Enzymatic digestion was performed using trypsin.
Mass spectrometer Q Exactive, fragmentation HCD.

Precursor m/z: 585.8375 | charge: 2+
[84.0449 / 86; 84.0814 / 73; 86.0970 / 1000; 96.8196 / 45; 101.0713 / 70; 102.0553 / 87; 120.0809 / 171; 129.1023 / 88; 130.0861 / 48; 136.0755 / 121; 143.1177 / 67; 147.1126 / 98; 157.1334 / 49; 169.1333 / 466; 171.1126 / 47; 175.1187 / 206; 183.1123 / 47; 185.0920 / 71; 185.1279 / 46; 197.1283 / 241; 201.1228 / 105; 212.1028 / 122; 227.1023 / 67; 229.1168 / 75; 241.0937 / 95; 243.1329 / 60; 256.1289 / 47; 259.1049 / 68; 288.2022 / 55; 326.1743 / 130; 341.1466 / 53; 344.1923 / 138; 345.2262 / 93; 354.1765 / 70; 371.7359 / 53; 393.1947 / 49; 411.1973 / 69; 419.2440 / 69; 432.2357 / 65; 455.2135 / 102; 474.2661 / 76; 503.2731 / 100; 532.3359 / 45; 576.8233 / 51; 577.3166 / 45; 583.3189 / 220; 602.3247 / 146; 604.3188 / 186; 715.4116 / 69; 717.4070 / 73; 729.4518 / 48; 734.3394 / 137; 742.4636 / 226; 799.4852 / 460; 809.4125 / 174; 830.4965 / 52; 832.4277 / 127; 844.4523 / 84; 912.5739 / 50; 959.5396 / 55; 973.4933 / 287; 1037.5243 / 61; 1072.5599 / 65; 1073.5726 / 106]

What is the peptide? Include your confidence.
{"GGSGLGPLLMIR": "99%"}

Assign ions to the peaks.
175.1187  y1
288.2022  y2
419.2440  y3
742.4636  y6
371.7359  y6(2+)
799.4852  y7
912.5739  y8
259.1049  b4
241.0937  b4-H2O
354.1765  b5-H2O
411.1973  b6-H2O
86.0970  immonium L/I

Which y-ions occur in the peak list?
y1, y2, y3, y6, y7 and y8.